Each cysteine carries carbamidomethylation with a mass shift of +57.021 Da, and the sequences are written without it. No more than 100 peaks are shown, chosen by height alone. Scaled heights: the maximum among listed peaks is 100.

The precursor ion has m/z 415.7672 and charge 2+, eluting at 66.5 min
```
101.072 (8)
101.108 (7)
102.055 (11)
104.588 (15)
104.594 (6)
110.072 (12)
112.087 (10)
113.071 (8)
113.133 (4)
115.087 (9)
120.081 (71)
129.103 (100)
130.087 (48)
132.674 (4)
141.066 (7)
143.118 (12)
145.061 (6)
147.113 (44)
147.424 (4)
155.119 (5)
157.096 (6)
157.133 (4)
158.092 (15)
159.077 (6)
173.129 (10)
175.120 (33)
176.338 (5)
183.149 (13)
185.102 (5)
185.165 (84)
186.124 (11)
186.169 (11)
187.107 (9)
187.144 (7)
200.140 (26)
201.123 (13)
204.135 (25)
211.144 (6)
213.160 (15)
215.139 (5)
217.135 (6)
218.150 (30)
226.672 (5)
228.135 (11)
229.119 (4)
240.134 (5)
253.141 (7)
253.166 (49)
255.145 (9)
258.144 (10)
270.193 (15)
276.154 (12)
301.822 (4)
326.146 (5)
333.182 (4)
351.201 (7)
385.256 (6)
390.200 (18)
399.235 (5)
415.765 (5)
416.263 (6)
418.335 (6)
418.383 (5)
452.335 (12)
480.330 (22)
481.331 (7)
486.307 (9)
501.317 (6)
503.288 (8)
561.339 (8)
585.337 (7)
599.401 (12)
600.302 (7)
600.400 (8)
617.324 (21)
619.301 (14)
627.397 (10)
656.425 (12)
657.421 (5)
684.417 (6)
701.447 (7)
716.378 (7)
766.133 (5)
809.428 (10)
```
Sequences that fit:
- LRPIFGK (90%)
PTMs: none; Share of listed intensity explained: 44%; Backbone bonds with an ion: 4 of 6; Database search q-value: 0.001; Source protein: SWIB/MDM2 domain protein (L490_4028, A0ABR4RBQ7); Species: Bordetella bronchiseptica
Annotation: 101.108 immonium K; 112.087 immonium R-NH3; 120.081 immonium F; 129.103 y_1-H2O; 130.087 y_1-NH3; 147.113 y_1; 186.124 y_2-H2O; 187.107 y_2-NH3; 204.135 y_2; 253.166 b_2-NH3; 270.193 b_2; 351.201 y_3; 415.765 p^2; 452.335 a_4; 480.330 b_4; 481.331 b_4+i; 561.339 y_5; 599.401 a_5; 600.400 a_5+i; 627.397 b_5; 656.425 a_6; 684.417 b_6

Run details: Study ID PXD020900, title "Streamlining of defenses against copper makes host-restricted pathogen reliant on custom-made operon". In terms of species, the sample is from Bordetella bronchiseptica. Conditions of this sample: material: cells; medium: Stainer-Scholte medium. For digestion, trypsin was used. The data come from Q Exactive.